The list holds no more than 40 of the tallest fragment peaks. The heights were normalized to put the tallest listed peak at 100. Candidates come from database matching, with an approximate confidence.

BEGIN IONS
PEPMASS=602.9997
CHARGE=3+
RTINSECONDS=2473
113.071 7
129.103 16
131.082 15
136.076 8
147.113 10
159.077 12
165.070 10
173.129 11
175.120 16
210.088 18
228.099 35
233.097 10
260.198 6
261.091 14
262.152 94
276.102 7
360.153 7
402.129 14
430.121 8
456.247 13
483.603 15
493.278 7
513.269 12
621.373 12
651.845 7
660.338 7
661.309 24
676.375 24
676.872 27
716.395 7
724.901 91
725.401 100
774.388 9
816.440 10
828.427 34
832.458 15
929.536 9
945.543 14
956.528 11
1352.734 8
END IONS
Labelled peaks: 147.11 -> y_1+ +K; 513.27 -> y_5+; 660.34 -> y_6+ +F; 828.43 -> y_8+ +PA; 956.53 -> y_9+ +K; 159.08 -> b_2+ +AS; 456.25 -> b_5+ +SLP; 676.38 -> b_14++; 724.90 -> b_15++ +P; 129.10 -> y_1-H2O+; 816.44 -> y_16-NH3++; 228.10 -> b_3-H2O+; 716.40 -> b_15-NH3++; 131.08 -> a_2+; 493.28 -> int. PPNAL; 621.37 -> int. PPNALK; 676.87 -> b_14++ isotope; 725.40 -> b_15++ isotope
Proposed peptide: ASSLPPNALKPAFGPPDK (near certain, 99%)
Mods: none | Formula: C83H131N21O24 | Calculated monoisotopic mass: 1805.9676 Da | Precursor mass error: +5.4 ppm | Matched intensity: 57% | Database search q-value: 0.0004 | Protein's organism: Saccharomyces cerevisiae | Cleavage: one end was not made by the enzyme

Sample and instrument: Biological source: Saccharomyces cerevisiae. Sample details: material: mitochondria; genotype: wild type; method: Orbitrap Exploris 480, DDA positive mode. Peptides were produced with trypsin as the protease. Fragmentation used: HCD.